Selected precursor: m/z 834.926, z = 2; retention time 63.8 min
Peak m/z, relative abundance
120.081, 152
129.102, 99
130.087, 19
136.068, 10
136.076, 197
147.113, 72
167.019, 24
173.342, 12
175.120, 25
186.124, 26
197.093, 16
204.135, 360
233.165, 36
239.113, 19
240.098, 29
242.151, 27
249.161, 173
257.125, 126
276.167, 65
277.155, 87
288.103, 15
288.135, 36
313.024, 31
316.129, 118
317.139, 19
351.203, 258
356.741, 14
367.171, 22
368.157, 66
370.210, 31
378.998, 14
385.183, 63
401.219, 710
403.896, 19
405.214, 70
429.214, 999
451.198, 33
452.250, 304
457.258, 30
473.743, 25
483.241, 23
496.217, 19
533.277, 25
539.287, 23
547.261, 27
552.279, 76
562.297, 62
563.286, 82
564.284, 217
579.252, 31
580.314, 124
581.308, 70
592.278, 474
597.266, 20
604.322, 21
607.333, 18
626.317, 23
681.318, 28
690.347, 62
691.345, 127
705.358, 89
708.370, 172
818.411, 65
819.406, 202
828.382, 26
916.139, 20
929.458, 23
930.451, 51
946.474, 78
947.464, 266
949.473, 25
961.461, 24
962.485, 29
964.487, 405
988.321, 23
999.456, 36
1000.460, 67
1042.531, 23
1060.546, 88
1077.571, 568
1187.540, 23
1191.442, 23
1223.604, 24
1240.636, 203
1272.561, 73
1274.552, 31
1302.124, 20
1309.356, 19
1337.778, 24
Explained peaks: 147.113 [y(1)] | 204.135 [y(2)] | 351.203 [y(3)] | 452.250 [y(4)] | 580.314 [y(5)] | 708.370 [y(6)] | 964.487 [y(8)] | 1077.571 [y(9)] | 539.287 [y(9)++] | 1240.636 [y(10)] | 316.129 [b(3)] | 429.214 [b(4)] | 592.278 [b(5)] | 705.358 [b(6)] | 129.102 [y(1)-H2O] | 130.087 [y(1)-NH3] | 186.124 [y(2)-H2O] | 562.297 [y(5)-H2O] | 563.286 [y(5)-NH3] | 691.345 [y(6)-NH3] | 818.411 [y(7)-H2O] | 819.406 [y(7)-NH3] | 946.474 [y(8)-H2O] | 947.464 [y(8)-NH3] | 473.743 [y(8)-H2O++] | 1060.546 [y(9)-NH3] | 1223.604 [y(10)-NH3] | 288.135 [a(3)] | 401.219 [a(4)] | 564.284 [a(5)] | 242.151 [int LQ] | 249.161 [int LY-CO] | 257.125 [int QQ] | 277.155 [int LY] | 370.210 [int LQQ] | 385.183 [int QQQ] | 405.214 [int YLQ] | 120.081 [imm. F] | 136.076 [imm. Y]
First choice: [-17.0265]-QGFLYLQQQQTFGK [secure, 99%]
Mods: cyclisation to pyroglutamate on the N-terminus; Elemental formula: C78H113N19O22; Measured neutral mass: 1667.837 Da

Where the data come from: Taxonomy: Homo sapiens. The peptides come from proteins digested with trypsin. Ions fragmented via HCD.